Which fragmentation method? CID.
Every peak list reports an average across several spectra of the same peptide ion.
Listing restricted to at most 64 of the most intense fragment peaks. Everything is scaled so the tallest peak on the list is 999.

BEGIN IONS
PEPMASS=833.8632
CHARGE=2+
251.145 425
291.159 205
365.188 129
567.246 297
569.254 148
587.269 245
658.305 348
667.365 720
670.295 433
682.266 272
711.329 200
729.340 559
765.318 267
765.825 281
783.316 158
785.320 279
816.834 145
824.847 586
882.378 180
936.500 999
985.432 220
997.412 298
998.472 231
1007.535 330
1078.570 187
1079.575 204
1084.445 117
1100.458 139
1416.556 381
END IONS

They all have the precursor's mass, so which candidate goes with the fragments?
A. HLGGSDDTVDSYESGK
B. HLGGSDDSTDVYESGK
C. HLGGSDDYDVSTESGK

The peptide is HLGGSDDTVDSYESGK (A).

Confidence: 99%
Assignments:
251.145	b2
291.159	y3
365.188	b4
567.246	b6
670.295	y6
682.266	b7
765.318	y15++
765.825	y15++ isotope
783.316	b8
785.320	y7
824.847	prec-H2O++
882.378	b9
985.432	y9
997.412	b10
1084.445	b11
1100.458	y10
1416.556	y14